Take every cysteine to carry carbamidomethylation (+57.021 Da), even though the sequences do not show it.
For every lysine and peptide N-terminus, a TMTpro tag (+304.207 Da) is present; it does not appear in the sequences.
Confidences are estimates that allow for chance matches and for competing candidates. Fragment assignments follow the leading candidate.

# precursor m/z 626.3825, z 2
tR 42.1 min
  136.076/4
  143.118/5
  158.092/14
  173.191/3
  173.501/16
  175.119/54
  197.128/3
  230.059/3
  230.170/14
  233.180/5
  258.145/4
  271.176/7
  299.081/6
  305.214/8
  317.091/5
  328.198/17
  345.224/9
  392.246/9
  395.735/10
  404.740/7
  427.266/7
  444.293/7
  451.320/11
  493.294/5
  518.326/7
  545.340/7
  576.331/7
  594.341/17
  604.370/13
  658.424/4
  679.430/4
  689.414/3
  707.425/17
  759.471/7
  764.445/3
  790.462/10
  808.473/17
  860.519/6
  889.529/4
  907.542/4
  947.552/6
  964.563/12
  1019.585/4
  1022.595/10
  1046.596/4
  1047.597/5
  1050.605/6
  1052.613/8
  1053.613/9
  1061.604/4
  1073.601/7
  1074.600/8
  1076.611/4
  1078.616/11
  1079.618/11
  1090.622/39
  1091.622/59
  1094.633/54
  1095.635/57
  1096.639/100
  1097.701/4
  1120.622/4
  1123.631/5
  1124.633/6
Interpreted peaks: y1-NH3 = 158.092; y1 = 175.119; int TVG = 258.145; y2-NH3 = 271.176; whole tag = 305.214; y3-NH3 = 328.198; y3 = 345.224; b1 = 392.246; y4-NH3 = 427.266; y4 = 444.293; b2 = 493.294; y5 = 545.340; b3-H2O = 576.331; b3 = 594.341; y6 = 658.424; a4 = 679.430; b4-H2O = 689.414; b4 = 707.425; y7 = 759.471; b5-H2O = 790.462; b5 = 808.473; y8 = 860.519; b6-H2O = 889.529; b6 = 907.542; b7 = 964.563
Shortlist:
  STTITVGLR (secure, 99%)
PTMs: only the fixed ones | Elemental formula: C48[13C]7H99N13[15N]2O17 | Precursor error: -1.2 ppm | Matched intensity: 32% | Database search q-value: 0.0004 | Neutral mass: 1250.750 Da | Stretches of unproven order: none

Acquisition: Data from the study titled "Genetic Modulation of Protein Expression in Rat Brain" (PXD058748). The sample is from Rattus norvegicus. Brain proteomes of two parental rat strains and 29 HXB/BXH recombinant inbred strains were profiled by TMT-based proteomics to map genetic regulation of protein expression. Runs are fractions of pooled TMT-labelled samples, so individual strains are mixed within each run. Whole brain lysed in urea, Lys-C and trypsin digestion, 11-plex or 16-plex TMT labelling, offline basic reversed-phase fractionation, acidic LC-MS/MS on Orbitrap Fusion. The sample: material: whole brain. Digestion of the proteins employed trypsin. Instrument: Orbitrap Fusion (fragmentation by HCD).